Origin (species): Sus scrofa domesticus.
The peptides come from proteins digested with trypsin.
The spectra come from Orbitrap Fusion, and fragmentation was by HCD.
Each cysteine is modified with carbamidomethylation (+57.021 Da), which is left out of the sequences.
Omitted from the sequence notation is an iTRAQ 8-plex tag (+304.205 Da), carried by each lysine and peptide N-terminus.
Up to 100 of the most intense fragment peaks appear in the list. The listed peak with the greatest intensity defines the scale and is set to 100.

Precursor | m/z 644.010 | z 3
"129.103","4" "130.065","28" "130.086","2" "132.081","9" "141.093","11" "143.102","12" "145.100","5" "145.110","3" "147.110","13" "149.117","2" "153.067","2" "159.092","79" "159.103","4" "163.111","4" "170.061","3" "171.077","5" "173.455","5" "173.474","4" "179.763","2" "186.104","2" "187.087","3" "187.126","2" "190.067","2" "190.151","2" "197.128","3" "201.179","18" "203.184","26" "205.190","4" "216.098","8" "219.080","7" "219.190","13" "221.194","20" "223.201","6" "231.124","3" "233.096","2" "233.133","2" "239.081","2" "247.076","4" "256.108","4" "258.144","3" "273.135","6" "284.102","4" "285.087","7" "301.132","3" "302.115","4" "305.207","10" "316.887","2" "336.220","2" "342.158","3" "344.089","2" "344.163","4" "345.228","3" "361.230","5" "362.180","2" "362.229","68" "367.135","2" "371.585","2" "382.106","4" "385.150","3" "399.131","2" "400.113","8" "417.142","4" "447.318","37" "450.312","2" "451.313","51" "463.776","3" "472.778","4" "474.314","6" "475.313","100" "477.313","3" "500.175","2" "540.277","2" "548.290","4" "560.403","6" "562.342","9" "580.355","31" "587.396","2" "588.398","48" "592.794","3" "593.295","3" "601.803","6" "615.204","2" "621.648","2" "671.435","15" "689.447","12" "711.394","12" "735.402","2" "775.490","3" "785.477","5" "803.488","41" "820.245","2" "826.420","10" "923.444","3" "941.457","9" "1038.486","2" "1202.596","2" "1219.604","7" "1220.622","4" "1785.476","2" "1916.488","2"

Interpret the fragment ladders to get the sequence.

Precursor record: m/z 644.010 | charge 3+ | neutral mass 1929.008 Da.

y ladder, starting at 19.018 for water plus a proton, read from the C-terminus:
y1 451.313: +432.295 = K(+304.21)
y2 580.355: +129.042 = E
y3 711.394: +131.039 = M
y4 826.420: +115.026 = D
y5 941.457: +115.037 = D
Subtracting the last y ion from MH+: 988.56 = an unread stretch

Take a proton (1.007) as the start and read the b series from the N-terminus:
b1 362.229: +361.222 = G with the terminal +304.21
b2 475.313: +113.084 = L/I
b3 588.398: +113.085 = L/I
b4 689.447: +101.049 = T
b5 803.488: +114.041 = N
b 1219.604: +416.116 = an unread stretch
From the last b ion to the whole peptide (MH+, less water): 692.40 = an unread stretch

Joining the ladders at b 803.488 and y 941.457: 186.08 = W

The peptide comes out as GIITNWDDMEK, calculated mass 1929.013 Da. The steps do not tell L from I, so the letters chosen there are not shown by the ladders.

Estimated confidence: high, 99%
Peaks accounted for: 475.31 b2; 159.09 imm. W; 362.23 b1; 451.31 y1; 588.40 b3; 803.49 b5; 447.32 a2; 580.36 y2; 671.44 b4-H2O; 711.39 y3; 689.45 b4; 826.42 y4; 305.21 whole tag; 562.34 y2-H2O; 941.46 y5; 1219.60 b8; 560.40 a3; 785.48 b5-H2O; 775.49 a5; 923.44 y5-H2O; 1202.60 b8-NH3